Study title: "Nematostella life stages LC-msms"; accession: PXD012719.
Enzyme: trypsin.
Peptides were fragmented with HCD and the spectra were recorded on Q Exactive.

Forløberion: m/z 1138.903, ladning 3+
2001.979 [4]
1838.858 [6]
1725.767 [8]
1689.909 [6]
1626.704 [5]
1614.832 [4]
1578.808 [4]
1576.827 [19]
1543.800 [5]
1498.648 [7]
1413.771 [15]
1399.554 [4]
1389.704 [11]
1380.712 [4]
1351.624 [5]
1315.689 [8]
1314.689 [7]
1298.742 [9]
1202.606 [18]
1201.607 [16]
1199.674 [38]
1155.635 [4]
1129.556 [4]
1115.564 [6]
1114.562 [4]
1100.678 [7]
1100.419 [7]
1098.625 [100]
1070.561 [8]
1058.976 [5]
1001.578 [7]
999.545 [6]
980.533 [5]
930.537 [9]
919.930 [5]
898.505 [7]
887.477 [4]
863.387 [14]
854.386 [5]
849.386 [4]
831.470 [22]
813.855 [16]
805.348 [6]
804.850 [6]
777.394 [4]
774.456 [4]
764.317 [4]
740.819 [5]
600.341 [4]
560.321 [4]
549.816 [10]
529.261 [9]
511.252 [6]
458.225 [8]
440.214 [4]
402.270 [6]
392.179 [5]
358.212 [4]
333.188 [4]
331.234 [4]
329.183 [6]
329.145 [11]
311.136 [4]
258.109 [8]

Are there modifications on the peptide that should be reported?
No, nothing to report.

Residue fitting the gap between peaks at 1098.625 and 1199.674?
The interval measures 101.049 and matches threonine (T), residue mass 101.048.

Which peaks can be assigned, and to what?
333.188 (y3 +ASR) | 560.321 (y5 +QV) | 831.470 (y8 +GTI) | 930.537 (y9 +V) | 1001.578 (y10 +A) | 1098.625 (y11 +P) | 549.816 (y11(2+)) | 1199.674 (y12 +T) | 600.341 (y12(2+)) | 1298.742 (y13 +V) | 1413.771 (y14 +D) | 1576.827 (y15 +Y) | 1689.909 (y16 +I) | 764.317 (b7) | 1498.648 (b14) | 1626.704 (b16 +GA) | 813.855 (b16(2+)) | 1725.767 (b17 +V) | 863.387 (b17(2+)) | 1838.858 (b18 +I) | 919.930 (b18(2+)) | 1058.976 (b20(2+) +YD) | 999.545 (y20-18(2+)) | 740.819 (b14-18(2+)) | 804.850 (b16-18(2+)) | 805.348 (b16-17(2+)) | 854.386 (b17-18(2+)) | 329.183 (internal AVGT) | 392.179 (internal IYD) | 458.225 (internal DTIQ)

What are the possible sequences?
{"FDDGDTIQHAPSDVGAVIYDVTPAVGTIQVASR": 0.99}

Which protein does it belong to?
Tudor domain-containing protein (NEMVEDRAFT_v1g248415, A7T0X8), residues 206 to 238.